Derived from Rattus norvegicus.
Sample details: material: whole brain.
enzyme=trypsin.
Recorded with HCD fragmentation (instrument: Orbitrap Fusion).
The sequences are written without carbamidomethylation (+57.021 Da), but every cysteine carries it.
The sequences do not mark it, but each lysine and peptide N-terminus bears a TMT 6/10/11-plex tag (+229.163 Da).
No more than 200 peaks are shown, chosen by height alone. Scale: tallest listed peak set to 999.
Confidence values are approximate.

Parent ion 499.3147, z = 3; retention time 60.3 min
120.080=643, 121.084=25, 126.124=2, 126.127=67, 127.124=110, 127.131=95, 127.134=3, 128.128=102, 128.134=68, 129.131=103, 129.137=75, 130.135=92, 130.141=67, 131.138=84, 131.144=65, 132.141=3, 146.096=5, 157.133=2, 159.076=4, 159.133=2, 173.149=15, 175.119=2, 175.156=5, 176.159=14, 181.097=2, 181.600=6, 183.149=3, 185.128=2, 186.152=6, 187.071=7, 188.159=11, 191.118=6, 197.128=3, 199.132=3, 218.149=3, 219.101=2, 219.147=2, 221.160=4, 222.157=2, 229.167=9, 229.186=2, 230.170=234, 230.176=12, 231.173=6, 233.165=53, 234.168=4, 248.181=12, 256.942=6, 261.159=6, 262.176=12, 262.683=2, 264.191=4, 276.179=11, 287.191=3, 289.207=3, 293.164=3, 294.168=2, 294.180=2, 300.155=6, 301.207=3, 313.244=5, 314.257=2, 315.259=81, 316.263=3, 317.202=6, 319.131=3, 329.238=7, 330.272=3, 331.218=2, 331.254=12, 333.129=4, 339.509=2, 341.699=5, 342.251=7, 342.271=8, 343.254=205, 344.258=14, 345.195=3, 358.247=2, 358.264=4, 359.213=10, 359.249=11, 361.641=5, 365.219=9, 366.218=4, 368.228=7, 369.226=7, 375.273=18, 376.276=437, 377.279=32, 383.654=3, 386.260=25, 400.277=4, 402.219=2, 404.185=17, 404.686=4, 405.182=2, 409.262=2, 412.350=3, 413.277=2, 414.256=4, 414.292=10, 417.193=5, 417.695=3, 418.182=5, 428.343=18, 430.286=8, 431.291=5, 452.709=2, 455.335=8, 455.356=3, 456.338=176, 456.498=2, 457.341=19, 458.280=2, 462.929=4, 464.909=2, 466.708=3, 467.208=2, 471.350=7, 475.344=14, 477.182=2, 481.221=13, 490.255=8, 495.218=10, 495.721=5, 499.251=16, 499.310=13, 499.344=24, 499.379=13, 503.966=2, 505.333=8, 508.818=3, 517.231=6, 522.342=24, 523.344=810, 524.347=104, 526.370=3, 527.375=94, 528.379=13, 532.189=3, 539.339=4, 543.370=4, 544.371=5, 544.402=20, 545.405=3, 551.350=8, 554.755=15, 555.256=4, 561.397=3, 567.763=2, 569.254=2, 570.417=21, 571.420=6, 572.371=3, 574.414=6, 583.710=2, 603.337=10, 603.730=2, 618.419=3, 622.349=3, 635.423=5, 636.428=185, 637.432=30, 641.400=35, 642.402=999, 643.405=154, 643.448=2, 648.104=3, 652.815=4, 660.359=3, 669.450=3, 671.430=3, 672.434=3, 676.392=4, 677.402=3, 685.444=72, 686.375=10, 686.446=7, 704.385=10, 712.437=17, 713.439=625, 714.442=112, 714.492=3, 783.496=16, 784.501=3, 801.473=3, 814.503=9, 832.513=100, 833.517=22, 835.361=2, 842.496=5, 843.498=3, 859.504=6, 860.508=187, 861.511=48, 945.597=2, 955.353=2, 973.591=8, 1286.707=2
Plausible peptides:
- IIADAFLFK: 99%
Modified residues: only the fixed ones
Mass error: +0.5 ppm
Intensity explained: 88%
Backbone bonds with an ion: 8 of 8
Protein match: Isopentenyl-diphosphate Delta-isomerase 1 (Idi1, O35760)
Position in protein: 199-207
Explained peaks:
120.080 → imm F
121.084 → imm F iso1
126.124 → reporter ion
126.127 → reporter ion
127.124 → reporter ion
127.131 → reporter ion
127.134 → reporter ion
128.128 → reporter ion
128.134 → reporter ion
129.131 → reporter ion
129.137 → reporter ion
130.135 → reporter ion
130.141 → reporter ion
131.138 → reporter ion
131.144 → reporter ion
132.141 → reporter ion iso1
157.133 → int. IA-CO
159.076 → int. AD-CO
185.128 → int. IA
187.071 → int. AD
230.170 → tag ion
231.173 → tag ion iso1
233.165 → int. FL-CO
234.168 → int. FL-CO iso1
261.159 → int. FL
262.176 → y2++
300.155 → int. IAD
315.259 → a1+
316.263 → a1+ iso1
343.254 → b1+
344.258 → b1+ iso1
358.264 → y1-H2O+
359.249 → y1-NH3+
376.276 → y1+
377.279 → y1+ iso1
428.343 → a2+
456.338 → b2+
457.341 → b2+ iso1
505.333 → y2-H2O+
523.344 → y2+
524.347 → y2+ iso1
527.375 → b3+
528.379 → b3+ iso1
618.419 → y3-H2O+
636.428 → y3+
637.432 → y3+ iso1
642.402 → b4+
643.405 → b4+ iso1
685.444 → a5+
686.446 → a5+ iso1
713.439 → b5+
714.442 → b5+ iso1
783.496 → y4+
784.501 → y4+ iso1
832.513 → a6+
833.517 → a6+ iso1
842.496 → b6-H2O+
843.498 → b6-H2O+ iso1
860.508 → b6+
861.511 → b6+ iso1
945.597 → a7+
973.591 → b7+